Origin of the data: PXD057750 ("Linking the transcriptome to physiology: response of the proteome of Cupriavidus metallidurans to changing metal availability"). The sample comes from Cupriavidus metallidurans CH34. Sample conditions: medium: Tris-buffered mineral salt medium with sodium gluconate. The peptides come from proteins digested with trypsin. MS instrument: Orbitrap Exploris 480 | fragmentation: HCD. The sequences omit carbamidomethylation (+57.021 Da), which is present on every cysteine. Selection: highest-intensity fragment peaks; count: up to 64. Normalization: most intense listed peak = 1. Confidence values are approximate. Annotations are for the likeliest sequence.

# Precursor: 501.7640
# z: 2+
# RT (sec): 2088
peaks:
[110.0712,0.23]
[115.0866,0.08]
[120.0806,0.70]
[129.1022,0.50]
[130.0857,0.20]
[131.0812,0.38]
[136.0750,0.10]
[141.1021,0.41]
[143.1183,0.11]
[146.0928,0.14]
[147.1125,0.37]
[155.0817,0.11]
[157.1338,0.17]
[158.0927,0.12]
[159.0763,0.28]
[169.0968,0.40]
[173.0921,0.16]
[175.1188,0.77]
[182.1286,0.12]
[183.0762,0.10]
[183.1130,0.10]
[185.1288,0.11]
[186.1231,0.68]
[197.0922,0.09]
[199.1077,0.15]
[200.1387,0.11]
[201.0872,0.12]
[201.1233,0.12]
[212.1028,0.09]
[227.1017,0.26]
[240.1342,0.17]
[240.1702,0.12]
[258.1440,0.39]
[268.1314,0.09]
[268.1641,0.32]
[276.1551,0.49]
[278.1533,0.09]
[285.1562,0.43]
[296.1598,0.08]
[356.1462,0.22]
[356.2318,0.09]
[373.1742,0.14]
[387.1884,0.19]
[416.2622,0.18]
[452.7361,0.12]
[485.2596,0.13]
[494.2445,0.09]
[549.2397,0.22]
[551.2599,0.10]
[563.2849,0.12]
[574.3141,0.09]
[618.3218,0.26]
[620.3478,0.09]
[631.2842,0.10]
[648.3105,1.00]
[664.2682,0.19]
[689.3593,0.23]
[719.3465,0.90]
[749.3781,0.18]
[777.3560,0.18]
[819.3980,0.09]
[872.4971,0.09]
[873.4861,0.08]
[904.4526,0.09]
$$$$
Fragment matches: 158.0927 y(1)-NH3 | 173.0921 a(2) | 175.1188 y(1) | 183.0762 b(2)-H2O | 201.0872 b(2) | 296.1598 b(3)-H2O | 416.2622 y(4) | 618.3218 y(6) | 689.3593 y(7) | 873.4861 y(9)
Sequence: EALASN(+0.98)GLAR 85%; else another sequence or form 15%
Calculated mass: 1001.5142 Da
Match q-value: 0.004
Organism: Cupriavidus metallidurans
Observed mass: 1001.513 Da
Order taken from the database: S5-N6, G7-A9